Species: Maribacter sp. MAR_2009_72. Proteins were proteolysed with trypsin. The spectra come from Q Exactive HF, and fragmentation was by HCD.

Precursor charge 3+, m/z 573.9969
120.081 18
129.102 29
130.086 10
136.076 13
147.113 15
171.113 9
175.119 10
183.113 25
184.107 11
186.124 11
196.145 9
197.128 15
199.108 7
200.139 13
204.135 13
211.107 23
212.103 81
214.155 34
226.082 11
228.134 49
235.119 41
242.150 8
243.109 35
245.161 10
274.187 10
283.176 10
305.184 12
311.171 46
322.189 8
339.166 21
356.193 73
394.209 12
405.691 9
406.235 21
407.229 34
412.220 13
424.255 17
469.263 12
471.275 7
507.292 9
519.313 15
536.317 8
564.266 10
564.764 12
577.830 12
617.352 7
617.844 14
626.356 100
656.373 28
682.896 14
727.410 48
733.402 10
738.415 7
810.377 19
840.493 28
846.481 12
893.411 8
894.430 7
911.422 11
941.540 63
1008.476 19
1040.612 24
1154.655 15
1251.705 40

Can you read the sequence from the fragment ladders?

Precursor m/z = 573.9969, charge = 3+, neutral mass = 1718.969 Da.

y series, C-terminal end first, starting from the mass of water plus a proton (19.018):
y1 147.113: +128.095 = K
y2 204.135: +57.022 = G
y3 305.184: +101.049 = T
y4 406.235: +101.051 = T
y5 519.313: +113.078 = L/I
y6 656.373: +137.060 = H
y7 727.410: +71.037 = A
y8 840.493: +113.083 = L/I
y9 941.540: +101.047 = T
y10 1040.612: +99.072 = V
y11 1154.655: +114.043 = N
y12 1251.705: +97.050 = P
MH+ minus the last y ion: 468.27 = a gap that this step does not resolve

Series: b; read from: N-terminus; start: a proton (1.007):
b2 228.134: +227.127 = perhaps A + R, or L/I + N, or Q + V (order unknown)
b3 356.193: +128.059 = Q

From b 356.193, y 1251.705 and the neutral mass: 113.09 = L/I

What the steps support is <gap 227.127>QLPNVTLAHLTTGK; they leave the rest open. Read L as L or I.

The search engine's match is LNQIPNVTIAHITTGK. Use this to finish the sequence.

Gap 227.127 -> LN (227.127)
Whole peptide: calculated 1718.968 Da, measured 1718.969.

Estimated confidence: near certain
Fragment assignments:
129.10,y1-H2O+
130.09,y1-NH3+
147.11,y1+
184.11,PN-CO internal
186.12,y2-H2O+
200.14,a2+
204.14,y2+
211.11,b2-NH3+
212.10,PN internal
214.16,QI-CO internal
228.13,b2+
242.15,QI internal
243.11,NQ internal
305.18,y3+
311.17,PNV internal
322.19,IAH internal
339.17,b3-NH3+
356.19,b3+
406.24,y4+
412.22,PNVT internal
424.26,IPNV internal
471.28,y9++
519.31,y5+
577.83,y11++
617.35,y12-H2O++
617.84,y12-NH3++
626.36,y12++
656.37,y6+
682.90,y13++
727.41,y7+
738.42,y14-NH3++
840.49,y8+
941.54,y9+
1040.61,y10+
1154.66,y11+
1251.71,y12+